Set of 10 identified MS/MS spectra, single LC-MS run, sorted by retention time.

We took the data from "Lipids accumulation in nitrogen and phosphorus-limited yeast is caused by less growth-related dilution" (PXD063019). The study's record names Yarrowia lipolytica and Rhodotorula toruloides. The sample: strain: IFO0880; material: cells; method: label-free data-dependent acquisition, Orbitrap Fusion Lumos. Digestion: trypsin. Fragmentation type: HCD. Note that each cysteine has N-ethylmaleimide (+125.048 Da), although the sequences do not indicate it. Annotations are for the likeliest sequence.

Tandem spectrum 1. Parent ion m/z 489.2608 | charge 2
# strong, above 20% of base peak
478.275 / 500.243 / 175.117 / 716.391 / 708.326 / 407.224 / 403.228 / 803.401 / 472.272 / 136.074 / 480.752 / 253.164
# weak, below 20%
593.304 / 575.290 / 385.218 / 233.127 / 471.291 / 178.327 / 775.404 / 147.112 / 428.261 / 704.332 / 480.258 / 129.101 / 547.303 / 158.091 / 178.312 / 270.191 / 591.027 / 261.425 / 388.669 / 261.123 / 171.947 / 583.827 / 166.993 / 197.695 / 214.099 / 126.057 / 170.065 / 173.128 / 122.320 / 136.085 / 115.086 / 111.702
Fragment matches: 175.12 y1 | 478.28 y4 | 593.30 y5 | 708.33 y6 | 270.19 b2 | 385.22 b3 | 500.24 b4 | 704.33 b6 | 803.40 b7 | 158.09 y1-NH3 | 575.29 y5-H2O | 253.16 b2-NH3 | 775.40 a7 | 480.26 parent-H2O 2+
Peptide matches:
1) LRDDGFVR (99%)
PTMs: none; Observed mass: 976.507 Da; Residues whose order the peaks leave open: L1-R2, G5-F6

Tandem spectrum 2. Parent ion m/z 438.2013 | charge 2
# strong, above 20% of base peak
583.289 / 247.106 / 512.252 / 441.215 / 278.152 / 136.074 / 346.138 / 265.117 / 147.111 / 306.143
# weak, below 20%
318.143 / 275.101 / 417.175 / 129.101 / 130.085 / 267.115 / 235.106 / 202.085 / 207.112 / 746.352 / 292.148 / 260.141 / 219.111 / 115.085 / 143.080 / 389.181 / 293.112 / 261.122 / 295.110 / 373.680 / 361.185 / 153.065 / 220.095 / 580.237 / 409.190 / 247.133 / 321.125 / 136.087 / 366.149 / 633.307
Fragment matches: 147.11 y1 | 278.15 y2 | 441.22 y3 | 512.25 y4 | 583.29 y5 | 292.15 y5 2+ | 746.35 y6 | 373.68 y6 2+ | 293.11 b2 | 129.10 y1-H2O | 130.09 y1-NH3 | 260.14 y2-H2O | 261.12 y2-NH3 | 275.10 b2-H2O | 346.14 b3-H2O | 417.18 b4-H2O | 580.24 b5-H2O | 265.12 a2 | 115.09 int. AA-CO | 143.08 int. AA | 207.11 int. YA-CO | 235.11 int. YA | 267.12 int. YM-CO | 295.11 int. YM | 306.14 int. YAA | 366.15 int. AYM | 136.07 imm(Y)
Peptide matches:
1) EYAAYMK (99%)
PTMs: none; Observed mass: 874.388 Da; Residues whose order the peaks leave open: none

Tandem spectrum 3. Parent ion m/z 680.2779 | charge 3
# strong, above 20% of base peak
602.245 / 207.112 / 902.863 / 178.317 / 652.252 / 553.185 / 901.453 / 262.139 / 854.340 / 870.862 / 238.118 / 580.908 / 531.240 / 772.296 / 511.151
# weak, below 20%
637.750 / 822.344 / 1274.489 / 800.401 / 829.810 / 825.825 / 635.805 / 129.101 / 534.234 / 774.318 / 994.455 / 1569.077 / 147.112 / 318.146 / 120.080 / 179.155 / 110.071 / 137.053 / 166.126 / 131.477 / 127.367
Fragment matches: 147.11 y1 | 262.14 y2 | 531.24 y5 | 774.32 y7 | 825.83 y13 2+ | 854.34 y14 2+ | 902.86 y15 2+ | 602.25 y15 3+ | 129.10 y1-H2O | 870.86 y15-CH4SO 2+ | 534.23 b5-H2O | 207.11 a2 | 318.15 int. PGY | 110.07 imm(H) | 120.08 imm(F)
Peptide matches:
1) SFPGYYHEM(+15.99)HNEPGDDK (90%)
PTMs: oxidation on M9; Observed mass: 2037.812 Da; Residues whose order the peaks leave open: S1-F2, Y5-H10, N11-E12, P13-D15

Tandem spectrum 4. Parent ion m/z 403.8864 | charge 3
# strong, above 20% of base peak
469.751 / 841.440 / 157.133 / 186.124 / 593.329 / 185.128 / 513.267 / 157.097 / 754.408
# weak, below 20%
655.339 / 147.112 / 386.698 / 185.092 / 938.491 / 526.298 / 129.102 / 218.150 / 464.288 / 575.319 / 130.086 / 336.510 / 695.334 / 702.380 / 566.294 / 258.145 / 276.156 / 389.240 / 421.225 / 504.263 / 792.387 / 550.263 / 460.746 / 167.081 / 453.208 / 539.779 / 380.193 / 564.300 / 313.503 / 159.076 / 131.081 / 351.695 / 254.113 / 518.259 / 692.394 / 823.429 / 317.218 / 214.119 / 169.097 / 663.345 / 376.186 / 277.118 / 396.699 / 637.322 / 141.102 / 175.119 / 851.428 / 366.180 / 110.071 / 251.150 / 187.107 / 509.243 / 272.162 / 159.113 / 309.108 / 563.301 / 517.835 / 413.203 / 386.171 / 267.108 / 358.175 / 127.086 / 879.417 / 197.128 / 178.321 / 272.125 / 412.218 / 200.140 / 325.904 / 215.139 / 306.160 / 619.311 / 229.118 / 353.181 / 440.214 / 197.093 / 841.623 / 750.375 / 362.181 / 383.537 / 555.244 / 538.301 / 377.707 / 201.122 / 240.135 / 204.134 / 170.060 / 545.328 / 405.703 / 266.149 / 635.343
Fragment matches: 147.11 y1 | 276.16 y2 | 389.24 y3 | 526.30 y4 | 655.34 y5 | 754.41 y6 | 377.71 y6 2+ | 841.44 y7 | 421.23 y7 2+ | 938.49 y8 | 469.75 y8 2+ | 313.50 y8 3+ | 513.27 y9 2+ | 185.13 b2 | 272.16 b3 | 129.10 y1-H2O | 130.09 y1-NH3 | 258.15 y2-H2O | 823.43 y7-H2O | 412.22 y7-H2O 2+ | 460.75 y8-H2O 2+ | 504.26 y9-H2O 2+ | 539.78 y10-H2O 2+ | 157.13 a2 | 131.08 int. AS-CO | 157.10 int. SP-CO | 159.08 int. AS | 159.11 int. SV-CO | 167.08 int. SP-H2O | 169.10 int. SV-H2O | 185.09 int. SP | 187.11 int. SV | 201.12 int. VE-CO | 229.12 int. VE | 251.15 int. HL | 254.11 int. SPS-H2O | 267.11 int. EH | 272.13 int. SPS | 362.18 int. EHL-H2O | 366.18 int. VEH | 380.19 int. EHL | 413.20 int. PSVE | 453.21 int. SVEH | 550.26 int. PSVEH | 663.35 int. PSVEHL | 110.07 imm(H)
Peptide matches:
1) LASPSVEHLEK (99%)
PTMs: none; Observed mass: 1208.637 Da; Residues whose order the peaks leave open: L1-A2

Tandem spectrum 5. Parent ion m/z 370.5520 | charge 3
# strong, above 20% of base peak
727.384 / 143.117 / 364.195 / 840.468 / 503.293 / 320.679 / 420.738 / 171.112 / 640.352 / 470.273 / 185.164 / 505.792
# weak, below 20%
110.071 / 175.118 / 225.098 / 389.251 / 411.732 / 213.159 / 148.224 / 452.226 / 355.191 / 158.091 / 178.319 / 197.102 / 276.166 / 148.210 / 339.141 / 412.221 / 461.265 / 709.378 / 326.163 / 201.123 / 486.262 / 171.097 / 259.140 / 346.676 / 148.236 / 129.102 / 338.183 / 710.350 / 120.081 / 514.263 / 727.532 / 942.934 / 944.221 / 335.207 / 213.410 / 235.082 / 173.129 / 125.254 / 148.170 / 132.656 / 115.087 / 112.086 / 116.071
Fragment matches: 175.12 y1 | 276.17 y2 | 389.25 y3 | 503.29 y4 | 640.35 y5 | 320.68 y5 2+ | 727.38 y6 | 364.20 y6 2+ | 840.47 y7 | 420.74 y7 2+ | 470.27 y8 2+ | 505.79 y9 2+ | 171.11 b2 | 158.09 y1-NH3 | 259.14 y2-NH3 | 486.26 y4-NH3 | 709.38 y6-H2O | 710.35 y6-NH3 | 355.19 y6-H2O 2+ | 411.73 y7-H2O 2+ | 412.22 y7-NH3 2+ | 461.27 y8-H2O 2+ | 143.12 a2 | 173.13 int. LS-CO | 185.16 int. VL-CO | 197.10 int. SH-CO | 201.12 int. LS | 213.16 int. VL | 225.10 int. SH | 338.18 int. LSH | 339.14 int. SHN | 452.23 int. LSHN | 110.07 imm(H) | 112.09 imm(R-NH3)
Peptide matches:
1) VAVLSHNITR (99%)
PTMs: none; Observed mass: 1108.634 Da; Residues whose order the peaks leave open: none

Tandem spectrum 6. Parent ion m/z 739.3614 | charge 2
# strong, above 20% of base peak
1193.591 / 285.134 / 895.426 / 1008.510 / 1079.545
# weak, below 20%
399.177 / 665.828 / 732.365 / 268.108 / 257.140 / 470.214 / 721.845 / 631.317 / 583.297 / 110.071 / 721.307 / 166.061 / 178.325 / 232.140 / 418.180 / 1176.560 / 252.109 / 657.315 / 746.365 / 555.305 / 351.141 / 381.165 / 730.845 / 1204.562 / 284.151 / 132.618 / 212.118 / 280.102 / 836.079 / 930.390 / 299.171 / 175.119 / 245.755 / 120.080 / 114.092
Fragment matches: 175.12 y1 | 232.14 y2 | 631.32 y6 | 732.37 y7 | 895.43 y8 | 1008.51 y9 | 1079.55 y10 | 1193.59 y11 | 665.83 y12 2+ | 285.13 b2 | 399.18 b3 | 470.21 b4 | 583.30 b5 | 746.37 b6 | 1176.56 y11-NH3 | 657.32 y12-NH3 2+ | 381.17 b3-H2O | 257.14 a2 | 555.31 a5 | 730.85 parent-NH3 2+ | 252.11 int. HN | 299.17 int. NAL | 110.07 imm(H) | 120.08 imm(F)
Peptide matches:
1) FHNALYTGNVEGR (99%)
PTMs: none; Observed mass: 1476.708 Da; Residues whose order the peaks leave open: G8-E11

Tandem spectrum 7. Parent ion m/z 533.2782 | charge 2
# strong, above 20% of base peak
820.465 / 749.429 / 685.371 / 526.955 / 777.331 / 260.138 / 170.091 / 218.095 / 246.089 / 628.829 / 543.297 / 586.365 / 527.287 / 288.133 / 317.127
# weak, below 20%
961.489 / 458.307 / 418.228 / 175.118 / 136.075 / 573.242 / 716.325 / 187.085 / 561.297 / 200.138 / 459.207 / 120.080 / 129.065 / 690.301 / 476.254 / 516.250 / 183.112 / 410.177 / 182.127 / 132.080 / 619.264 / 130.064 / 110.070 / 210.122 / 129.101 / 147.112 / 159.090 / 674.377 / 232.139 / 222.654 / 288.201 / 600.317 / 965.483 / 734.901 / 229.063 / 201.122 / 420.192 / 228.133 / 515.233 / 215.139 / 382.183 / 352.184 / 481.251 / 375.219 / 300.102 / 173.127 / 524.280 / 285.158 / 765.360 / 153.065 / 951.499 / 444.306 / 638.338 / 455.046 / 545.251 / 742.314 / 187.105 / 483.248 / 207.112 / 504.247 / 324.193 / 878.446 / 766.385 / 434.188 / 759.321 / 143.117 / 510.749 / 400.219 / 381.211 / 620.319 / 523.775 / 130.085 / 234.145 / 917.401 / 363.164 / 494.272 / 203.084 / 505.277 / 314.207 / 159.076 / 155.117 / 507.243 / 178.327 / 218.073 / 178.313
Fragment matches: 175.12 y1 | 288.20 y2 | 458.31 y4 | 586.37 y5 | 749.43 y6 | 375.22 y6 2+ | 820.47 y7 | 951.50 y8 | 476.25 y8 2+ | 246.09 b2 | 317.13 b3 | 229.06 b2-NH3 | 300.10 b3-NH3 | 218.10 a2 | 363.16 int. AYQ | 136.08 imm(Y)
Peptide matches:
1) NMAYQGLLR (99%)
PTMs: none; Observed mass: 1064.542 Da; Residues whose order the peaks leave open: G6-L7

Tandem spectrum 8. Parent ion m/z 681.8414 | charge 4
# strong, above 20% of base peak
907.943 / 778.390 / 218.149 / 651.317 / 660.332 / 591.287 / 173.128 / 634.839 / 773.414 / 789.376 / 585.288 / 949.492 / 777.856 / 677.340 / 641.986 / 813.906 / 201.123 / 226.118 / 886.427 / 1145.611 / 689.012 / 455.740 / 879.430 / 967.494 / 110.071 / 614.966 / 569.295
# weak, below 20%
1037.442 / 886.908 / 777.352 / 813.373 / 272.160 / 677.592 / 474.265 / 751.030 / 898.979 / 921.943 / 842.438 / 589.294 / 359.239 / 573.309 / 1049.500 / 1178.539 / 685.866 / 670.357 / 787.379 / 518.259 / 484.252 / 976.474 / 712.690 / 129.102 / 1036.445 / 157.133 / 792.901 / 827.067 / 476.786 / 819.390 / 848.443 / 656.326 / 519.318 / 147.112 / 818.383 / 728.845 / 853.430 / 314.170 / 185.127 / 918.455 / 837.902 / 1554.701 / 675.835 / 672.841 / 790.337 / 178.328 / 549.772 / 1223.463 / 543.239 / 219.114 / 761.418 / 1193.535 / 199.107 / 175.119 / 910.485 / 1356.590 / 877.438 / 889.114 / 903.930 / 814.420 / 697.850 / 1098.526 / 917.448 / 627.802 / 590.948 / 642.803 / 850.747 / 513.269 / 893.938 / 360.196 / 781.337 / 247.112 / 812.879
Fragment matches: 175.12 y1 | 359.24 y3 | 474.27 y4 | 589.29 y5 | 660.33 y6 | 773.41 y7 | 455.74 y8 2+ | 967.49 y9 | 484.25 y9 2+ | 1098.53 y10 | 549.77 y10 2+ | 585.29 y11 2+ | 642.80 y12 2+ | 728.85 y14 2+ | 476.79 b9 2+ | 634.84 b13 2+ | 670.36 b14 2+ | 778.39 b16 2+ | 813.91 b17 2+ | 879.43 b18 2+ | 907.94 b19 2+ | 976.47 b20 2+ | 651.32 b20 3+ | 689.01 b21 3+ | 712.69 b22 3+ | 751.03 b23 3+ | 789.38 b24 3+ | 827.07 b25 3+ | 850.75 b26 3+ | 949.49 y9-H2O | 1554.70 y15-NH3 | 777.35 y15-H2O 2+ | 677.34 parent-H2O 4+ | 677.59 parent-NH3 4+ | 157.13 int. LA-CO | 185.13 int. LA | 110.07 imm(H)
Peptide matches:
1) RRPSVSVGLGSGDATDAMGHLADDLAR (99%)
PTMs: none; Observed mass: 2723.336 Da; Residues whose order the peaks leave open: R1-L9, G10-D13

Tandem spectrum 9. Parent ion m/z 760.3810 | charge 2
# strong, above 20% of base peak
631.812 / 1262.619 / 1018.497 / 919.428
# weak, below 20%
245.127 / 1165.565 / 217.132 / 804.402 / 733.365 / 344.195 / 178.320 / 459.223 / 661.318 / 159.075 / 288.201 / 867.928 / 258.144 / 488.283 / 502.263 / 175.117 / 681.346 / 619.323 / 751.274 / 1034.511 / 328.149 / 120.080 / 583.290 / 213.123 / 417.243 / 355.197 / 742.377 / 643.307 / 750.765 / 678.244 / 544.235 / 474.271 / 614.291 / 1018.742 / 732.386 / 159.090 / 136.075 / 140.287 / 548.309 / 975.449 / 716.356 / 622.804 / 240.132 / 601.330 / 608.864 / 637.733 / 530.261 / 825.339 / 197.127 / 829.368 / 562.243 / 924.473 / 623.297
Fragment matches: 175.12 y1 | 288.20 y2 | 417.24 y3 | 488.28 y4 | 619.32 y5 | 733.37 y6 | 804.40 y7 | 919.43 y8 | 1018.50 y9 | 1165.57 y10 | 583.29 y10 2+ | 1262.62 y11 | 631.81 y11 2+ | 681.35 y12 2+ | 159.08 b2 | 258.14 b3 | 355.20 b4 | 502.26 b5 | 601.33 b6 | 716.36 b7 | 622.80 y11-H2O 2+ | 623.30 y11-NH3 2+ | 240.13 b3-H2O | 474.27 a5 | 197.13 int. VP | 217.13 int. PF-CO | 245.13 int. PF | 344.20 int. VPF | 459.22 int. PFVD | 530.26 int. PFVDA | 120.08 imm(F)
Peptide matches:
1) TGVPFVDANMAELR (99%)
PTMs: none; Observed mass: 1518.747 Da; Residues whose order the peaks leave open: T1-G2

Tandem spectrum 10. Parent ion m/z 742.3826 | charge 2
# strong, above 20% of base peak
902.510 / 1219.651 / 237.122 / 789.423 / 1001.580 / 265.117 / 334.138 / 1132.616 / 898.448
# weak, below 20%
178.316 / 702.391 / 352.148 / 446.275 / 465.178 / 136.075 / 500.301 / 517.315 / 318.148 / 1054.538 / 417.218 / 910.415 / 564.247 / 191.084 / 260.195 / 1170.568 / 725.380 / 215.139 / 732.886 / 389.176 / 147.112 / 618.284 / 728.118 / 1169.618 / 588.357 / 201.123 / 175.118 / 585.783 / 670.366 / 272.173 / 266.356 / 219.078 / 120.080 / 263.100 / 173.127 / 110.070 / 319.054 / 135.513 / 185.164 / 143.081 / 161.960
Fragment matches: 147.11 y1 | 260.20 y2 | 446.28 y3 | 517.32 y4 | 588.36 y5 | 702.39 y6 | 789.42 y7 | 902.51 y8 | 1001.58 y9 | 1132.62 y10 | 1219.65 y11 | 265.12 b2 | 352.15 b3 | 334.14 b3-H2O | 465.18 b4-H2O | 564.25 b5-H2O | 237.12 a2 | 143.08 int. AA | 173.13 int. LS-CO | 191.08 int. SM-CO | 201.12 int. LS | 219.08 int. SM | 318.15 int. SMV | 136.08 imm(Y)
Peptide matches:
1) TYSMVLSNAAWLK (99%)
PTMs: none; Observed mass: 1482.751 Da; Residues whose order the peaks leave open: T1-Y2